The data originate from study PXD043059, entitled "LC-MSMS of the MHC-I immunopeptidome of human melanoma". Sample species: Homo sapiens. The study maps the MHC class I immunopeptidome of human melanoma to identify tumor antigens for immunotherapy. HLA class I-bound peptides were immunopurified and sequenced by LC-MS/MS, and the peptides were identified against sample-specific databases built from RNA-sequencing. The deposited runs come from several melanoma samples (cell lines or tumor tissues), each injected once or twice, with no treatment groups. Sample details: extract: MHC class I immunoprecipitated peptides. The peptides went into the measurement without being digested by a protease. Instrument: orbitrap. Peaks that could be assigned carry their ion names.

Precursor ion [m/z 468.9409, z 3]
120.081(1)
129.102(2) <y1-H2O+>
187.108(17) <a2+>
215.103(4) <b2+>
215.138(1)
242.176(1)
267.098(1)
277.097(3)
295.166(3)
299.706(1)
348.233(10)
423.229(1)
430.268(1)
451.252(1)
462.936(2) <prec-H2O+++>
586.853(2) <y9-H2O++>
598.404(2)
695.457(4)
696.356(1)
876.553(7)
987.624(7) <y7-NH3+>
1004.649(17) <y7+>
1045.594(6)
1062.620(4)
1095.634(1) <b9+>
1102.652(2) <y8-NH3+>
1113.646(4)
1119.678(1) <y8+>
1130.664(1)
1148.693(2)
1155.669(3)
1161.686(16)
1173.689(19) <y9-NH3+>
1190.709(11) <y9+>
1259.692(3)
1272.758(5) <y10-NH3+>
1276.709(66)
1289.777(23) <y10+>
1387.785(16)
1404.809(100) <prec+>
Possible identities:
  DVADLRRLRYK [0.99]
Calculated monoisotopic mass: 1403.7997 Da
Mass error: +0.8 ppm
Matched intensity: 57%
Bonds covered: 5 of 10
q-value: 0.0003
Protein match: Methionine synthase (MTR, Q99707)
Organism: Homo sapiens
Observed mass: 1403.801 Da
Order taken from the database: L5-R9, Y10-K11